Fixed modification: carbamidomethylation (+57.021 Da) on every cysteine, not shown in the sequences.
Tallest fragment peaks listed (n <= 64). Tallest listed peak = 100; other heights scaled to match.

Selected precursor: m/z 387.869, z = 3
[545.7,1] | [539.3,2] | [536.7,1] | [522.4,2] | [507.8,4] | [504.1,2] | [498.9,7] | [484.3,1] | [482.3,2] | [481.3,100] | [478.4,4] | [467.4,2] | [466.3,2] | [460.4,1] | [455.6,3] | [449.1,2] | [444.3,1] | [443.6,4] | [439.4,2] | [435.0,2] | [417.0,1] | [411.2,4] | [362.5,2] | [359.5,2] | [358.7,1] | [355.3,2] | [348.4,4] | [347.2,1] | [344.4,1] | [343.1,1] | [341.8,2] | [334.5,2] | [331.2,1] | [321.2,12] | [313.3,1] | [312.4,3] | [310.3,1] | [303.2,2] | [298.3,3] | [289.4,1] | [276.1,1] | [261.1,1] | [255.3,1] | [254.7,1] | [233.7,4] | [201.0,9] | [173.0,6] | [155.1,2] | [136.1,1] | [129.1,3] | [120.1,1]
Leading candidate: FKYPSQTYK
Assignment confidence: 0.99
Formula: C56H80N12O15
Monoisotopic mass: 1160.5866 Da
Matched intensity: 7%
Bond coverage: 3 of 8
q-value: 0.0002
Precursor neutral mass: 1160.585 Da
Explained peaks: 129.1 [y1-H2O]; 312.4 [b5++]; 439.4 [b3]; 507.8 [y8++]; 539.3 [y4]

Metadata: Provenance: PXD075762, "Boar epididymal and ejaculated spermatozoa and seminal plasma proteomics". The sample was taken from Sus scrofa domesticus. Recorded for this sample: strain: Pietrain; material: ejaculated spermatozoa; health: mature fertile; fraction: gel band 3; extract: SDS extraction, SDS-PAGE in-gel tryptic digest. The protease used was trypsin. Mass spectrometer: LTQ Orbitrap Velos. Fragmentation method: CID. Fragment masses are of low resolution, good to about 0.5 m/z.